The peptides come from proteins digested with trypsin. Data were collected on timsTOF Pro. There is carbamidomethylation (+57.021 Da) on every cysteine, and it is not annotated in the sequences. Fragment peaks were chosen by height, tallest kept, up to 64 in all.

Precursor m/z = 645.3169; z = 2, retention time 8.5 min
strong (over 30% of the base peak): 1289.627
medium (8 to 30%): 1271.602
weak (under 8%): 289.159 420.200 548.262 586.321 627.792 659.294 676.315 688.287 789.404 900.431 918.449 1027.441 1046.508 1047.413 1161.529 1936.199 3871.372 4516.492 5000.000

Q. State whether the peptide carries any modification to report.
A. No reportable modification.

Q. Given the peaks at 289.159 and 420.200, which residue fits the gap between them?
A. The gap comes to 131.041. The residue that fits is methionine (M), residue mass 131.040.

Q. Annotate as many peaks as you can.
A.
289.159,y3 +GGR
420.200,y4 +M
548.262,y5 +Q
676.315,y6 +Q
789.404,y7 +I
918.449,y8 +E
1046.508,y9 +Q
1161.529,y10 +D
659.294,y6-17
900.431,y8-18
1289.627,precursor

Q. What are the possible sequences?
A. KDQEIQQMGGR
How sure: 99%
Next best: nothing close